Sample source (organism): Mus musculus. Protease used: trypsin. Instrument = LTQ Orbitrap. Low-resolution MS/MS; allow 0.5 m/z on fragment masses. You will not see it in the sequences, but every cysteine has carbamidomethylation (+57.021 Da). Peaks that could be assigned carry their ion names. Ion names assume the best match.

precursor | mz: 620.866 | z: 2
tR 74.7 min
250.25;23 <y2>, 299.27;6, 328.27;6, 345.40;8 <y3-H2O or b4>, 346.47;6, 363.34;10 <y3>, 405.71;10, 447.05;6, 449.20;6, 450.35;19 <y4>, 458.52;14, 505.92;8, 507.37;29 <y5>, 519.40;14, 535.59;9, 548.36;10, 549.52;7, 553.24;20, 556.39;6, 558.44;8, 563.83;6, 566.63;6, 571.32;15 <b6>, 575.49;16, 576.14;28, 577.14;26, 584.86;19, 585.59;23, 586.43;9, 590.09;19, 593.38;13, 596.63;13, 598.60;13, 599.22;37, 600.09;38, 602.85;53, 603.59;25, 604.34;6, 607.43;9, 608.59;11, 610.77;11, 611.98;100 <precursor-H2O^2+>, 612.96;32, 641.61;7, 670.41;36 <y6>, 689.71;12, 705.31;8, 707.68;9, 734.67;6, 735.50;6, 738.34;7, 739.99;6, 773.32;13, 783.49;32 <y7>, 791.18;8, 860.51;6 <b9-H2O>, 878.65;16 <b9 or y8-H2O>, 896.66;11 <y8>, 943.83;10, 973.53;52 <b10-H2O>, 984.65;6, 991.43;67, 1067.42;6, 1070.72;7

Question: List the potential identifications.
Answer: GLSSLLYGSIPK[Label:13C(6)]
Confidence in the match: very strong, 99%
Not ruled out: n/a

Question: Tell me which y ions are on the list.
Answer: y2, y3, y4, y5, y6, y7 and y8.

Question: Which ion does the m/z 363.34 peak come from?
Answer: mz=363.34; ion=y3; description=the last 3 residues (IPK), charge 1+

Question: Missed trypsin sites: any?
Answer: No, none.